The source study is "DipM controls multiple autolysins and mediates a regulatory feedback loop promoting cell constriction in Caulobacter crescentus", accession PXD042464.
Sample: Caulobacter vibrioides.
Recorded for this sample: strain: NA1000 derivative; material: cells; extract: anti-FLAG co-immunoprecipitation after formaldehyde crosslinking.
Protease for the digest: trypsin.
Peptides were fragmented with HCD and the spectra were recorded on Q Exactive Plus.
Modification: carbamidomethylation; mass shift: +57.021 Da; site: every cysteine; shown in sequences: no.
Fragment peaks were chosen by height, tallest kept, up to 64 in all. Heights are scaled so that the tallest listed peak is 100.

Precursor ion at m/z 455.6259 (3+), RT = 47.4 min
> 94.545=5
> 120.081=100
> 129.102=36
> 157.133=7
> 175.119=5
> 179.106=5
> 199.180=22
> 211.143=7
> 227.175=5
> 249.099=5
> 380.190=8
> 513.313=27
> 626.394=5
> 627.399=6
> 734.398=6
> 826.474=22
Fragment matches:
175.12: y1
513.31: y4
626.39: y5
826.47: y7
227.18: b2
199.18: a2
Rank 1: LIALKAEIPQLR
Confidence: fairly confident
Mods: none
Molecular formula: C63H113N17O16
Error: +0.5 ppm
Explained intensity: 32%
Cleavages seen: 5 of 11
Species: Caulobacter vibrioides
Measured neutral mass: 1363.856 Da
Residues whose order the peaks leave open: A3-K5, A6-E7, P9-L11